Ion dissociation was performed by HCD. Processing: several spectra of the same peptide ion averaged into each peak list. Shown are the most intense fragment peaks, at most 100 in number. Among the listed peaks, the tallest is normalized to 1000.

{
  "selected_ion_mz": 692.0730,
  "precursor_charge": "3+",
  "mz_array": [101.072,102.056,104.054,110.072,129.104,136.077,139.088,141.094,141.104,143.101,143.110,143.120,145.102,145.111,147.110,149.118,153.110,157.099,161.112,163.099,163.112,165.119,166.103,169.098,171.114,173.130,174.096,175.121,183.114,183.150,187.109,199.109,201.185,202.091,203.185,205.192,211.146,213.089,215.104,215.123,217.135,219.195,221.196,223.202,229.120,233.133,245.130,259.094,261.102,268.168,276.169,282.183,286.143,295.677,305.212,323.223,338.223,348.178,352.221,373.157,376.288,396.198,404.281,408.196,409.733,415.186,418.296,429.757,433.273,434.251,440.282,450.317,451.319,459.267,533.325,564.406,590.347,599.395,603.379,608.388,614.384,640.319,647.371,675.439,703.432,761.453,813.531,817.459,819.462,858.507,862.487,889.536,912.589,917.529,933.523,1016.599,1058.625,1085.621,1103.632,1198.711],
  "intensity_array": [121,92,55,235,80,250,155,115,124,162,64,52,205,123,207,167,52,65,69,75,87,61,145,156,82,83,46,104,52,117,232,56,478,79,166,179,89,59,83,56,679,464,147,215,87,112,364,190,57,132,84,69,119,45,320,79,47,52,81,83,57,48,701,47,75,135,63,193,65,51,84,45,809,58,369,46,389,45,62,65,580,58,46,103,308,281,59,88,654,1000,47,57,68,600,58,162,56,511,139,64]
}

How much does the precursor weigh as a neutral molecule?
Subtract 1.00728 from the m/z and multiply the result by 3: 2073.197 Da.

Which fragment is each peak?
m/z 102.056: imm E
m/z 136.077: imm Y
m/z 286.143: int GID
m/z 305.212: cleaved tag
m/z 376.288: a1
m/z 404.281: b1
m/z 408.196: int PFY
m/z 415.186: int EGID
m/z 429.757: y4^2+
m/z 451.319: y1
m/z 533.325: b2
m/z 590.347: b3
m/z 614.384: y2
m/z 675.439: a4
m/z 703.432: b4
m/z 761.453: y3
m/z 858.507: y4
m/z 889.536: a6
m/z 917.529: b6
m/z 1016.599: b7
m/z 1058.625: y6
m/z 1085.621: b8-18
m/z 1103.632: b8
m/z 1198.711: b9-18

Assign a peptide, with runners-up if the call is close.
(itraq8)-VEGIDVVSLPFYK(itraq8) - 99%

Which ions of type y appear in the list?
y1, y2, y3, y4 and y6.

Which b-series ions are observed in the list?
b1, b2, b3, b4, b6, b7 and b8.